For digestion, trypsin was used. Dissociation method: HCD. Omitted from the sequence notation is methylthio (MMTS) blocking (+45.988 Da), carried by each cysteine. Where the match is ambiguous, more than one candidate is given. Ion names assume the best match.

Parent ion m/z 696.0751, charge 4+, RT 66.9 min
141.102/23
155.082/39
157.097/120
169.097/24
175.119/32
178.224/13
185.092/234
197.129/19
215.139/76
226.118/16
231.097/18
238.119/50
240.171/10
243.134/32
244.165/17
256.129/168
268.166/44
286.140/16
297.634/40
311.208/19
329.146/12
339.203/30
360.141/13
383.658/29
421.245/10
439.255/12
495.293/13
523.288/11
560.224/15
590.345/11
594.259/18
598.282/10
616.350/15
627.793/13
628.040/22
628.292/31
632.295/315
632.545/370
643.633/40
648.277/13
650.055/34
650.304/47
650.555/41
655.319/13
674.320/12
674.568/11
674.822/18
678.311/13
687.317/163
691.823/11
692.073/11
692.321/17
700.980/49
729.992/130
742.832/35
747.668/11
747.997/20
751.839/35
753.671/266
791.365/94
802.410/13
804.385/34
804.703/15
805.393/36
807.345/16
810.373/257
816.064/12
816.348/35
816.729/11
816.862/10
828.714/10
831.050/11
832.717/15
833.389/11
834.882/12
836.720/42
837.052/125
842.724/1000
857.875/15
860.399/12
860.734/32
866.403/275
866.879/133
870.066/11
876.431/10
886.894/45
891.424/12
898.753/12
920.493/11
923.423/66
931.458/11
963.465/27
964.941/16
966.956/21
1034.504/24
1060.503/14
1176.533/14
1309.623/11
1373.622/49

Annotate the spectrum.
int. PA-CO 141.102 | int. PG 155.082 | a2 157.097 | int. PA 169.097 | y1 175.119 | b2 185.092 | int. APG 226.118 | b3-H2O 238.119 | b3 256.129 | int. PGL 268.166 | y4++ 297.634 | int. APGL 339.203 | y6++ 383.658 | a6 495.293 | b6 523.288 | y9++ 560.224 | y4 594.259 | y24++++ 632.295 | y24++++ iso1 632.545 | y17+++ 643.633 | y25++++ 650.055 | y25++++ iso1 650.304 | y25++++ iso2 650.555 | y26++++ 674.320 | y26++++ iso1 674.568 | y26++++ iso2 674.822 | precursor-NH3++++ 691.823 | precursor-NH3++++ iso1 692.073 | precursor-NH3++++ iso2 692.321 | y19+++ 700.980 | y20+++ 729.992 | y21+++ 753.671 | y22+++ 791.365 | y23+++ 810.373 | y24+++ 842.724 | y25+++ 866.403 | y16++ 886.894 | y26+++ 898.753 | y17++ 964.941

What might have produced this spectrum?
SPAPGLASGDRPPSVSSVHSEGDCNRR 99%